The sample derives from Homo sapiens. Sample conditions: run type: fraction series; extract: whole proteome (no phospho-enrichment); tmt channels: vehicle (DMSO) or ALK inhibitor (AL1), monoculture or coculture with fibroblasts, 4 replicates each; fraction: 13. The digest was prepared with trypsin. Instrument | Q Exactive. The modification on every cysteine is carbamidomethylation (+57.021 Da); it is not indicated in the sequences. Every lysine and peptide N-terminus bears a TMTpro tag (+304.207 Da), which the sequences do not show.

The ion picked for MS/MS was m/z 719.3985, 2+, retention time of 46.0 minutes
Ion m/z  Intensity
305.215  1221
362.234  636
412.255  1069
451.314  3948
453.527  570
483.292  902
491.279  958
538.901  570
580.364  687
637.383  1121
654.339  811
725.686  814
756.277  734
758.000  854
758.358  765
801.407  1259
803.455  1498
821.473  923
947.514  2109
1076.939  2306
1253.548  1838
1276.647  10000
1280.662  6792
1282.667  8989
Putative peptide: GEYFGEK (confident, 99%)
Modifications: only the fixed ones; Theoretical neutral mass: 1436.7797 Da; Error: +1.9 ppm; Explained intensity: 25%; Bond coverage: 6 of 6; Species: Homo sapiens; Observed mass: 1436.782 Da; Order not fixed by the main ion series: none
Explained peaks: 305.215 tag ion, 362.234 b1+, 451.314 y1+, 491.279 b2+, 580.364 y2+, 637.383 y3+, 654.339 b3+, 801.407 b4+, 947.514 y5+